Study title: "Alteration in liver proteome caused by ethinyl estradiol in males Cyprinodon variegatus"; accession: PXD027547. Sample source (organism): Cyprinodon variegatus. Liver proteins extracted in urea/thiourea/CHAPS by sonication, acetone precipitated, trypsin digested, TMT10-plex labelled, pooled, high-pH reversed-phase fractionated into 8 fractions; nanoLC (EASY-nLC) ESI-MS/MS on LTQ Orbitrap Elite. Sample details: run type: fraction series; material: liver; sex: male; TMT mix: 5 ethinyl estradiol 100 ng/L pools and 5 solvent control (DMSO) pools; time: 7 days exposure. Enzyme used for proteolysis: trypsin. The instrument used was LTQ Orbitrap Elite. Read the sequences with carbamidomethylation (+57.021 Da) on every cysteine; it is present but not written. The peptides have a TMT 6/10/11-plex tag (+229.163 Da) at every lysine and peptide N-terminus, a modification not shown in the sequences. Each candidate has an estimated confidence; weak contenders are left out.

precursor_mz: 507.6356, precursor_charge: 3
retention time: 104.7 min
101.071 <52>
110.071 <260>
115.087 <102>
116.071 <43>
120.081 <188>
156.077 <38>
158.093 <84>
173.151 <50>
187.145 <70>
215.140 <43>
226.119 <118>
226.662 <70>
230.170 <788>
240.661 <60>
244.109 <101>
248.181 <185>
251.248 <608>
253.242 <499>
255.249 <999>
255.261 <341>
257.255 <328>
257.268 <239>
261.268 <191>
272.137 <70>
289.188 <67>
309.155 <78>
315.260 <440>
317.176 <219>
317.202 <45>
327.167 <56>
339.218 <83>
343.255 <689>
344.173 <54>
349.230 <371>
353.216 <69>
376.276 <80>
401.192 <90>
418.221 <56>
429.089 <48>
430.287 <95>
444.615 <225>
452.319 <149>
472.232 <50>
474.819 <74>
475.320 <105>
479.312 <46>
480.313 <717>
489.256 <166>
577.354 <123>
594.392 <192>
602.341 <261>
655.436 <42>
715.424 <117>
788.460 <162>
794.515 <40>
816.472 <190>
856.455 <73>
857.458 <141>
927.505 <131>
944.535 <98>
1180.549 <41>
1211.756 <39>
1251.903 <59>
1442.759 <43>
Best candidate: IHPQTIIAGWR (prob. 0.99)
Calculated mass: 1519.8826 Da; Mass error: +1.5 ppm; Matched intensity: 43%; Cleavages seen: 8 of 10; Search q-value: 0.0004
Explained peaks: {"230.170": "whole tag", "480.313": "b2", "343.255": "b1", "315.260": "a1", "602.341": "y5", "110.071": "H immonium", "816.472": "y7", "489.256": "y4", "788.460": "b5-H2O", "452.319": "a2", "927.505": "y8-NH3", "715.424": "y6", "944.535": "y8", "401.192": "y3-NH3", "158.093": "y1-NH3", "309.155": "internal PQT-H2O", "353.216": "b4++", "289.188": "b3++", "240.661": "b2++", "327.167": "internal PQT", "418.221": "y3", "344.173": "y2-NH3", "101.071": "Q immonium", "472.232": "y4-NH3"}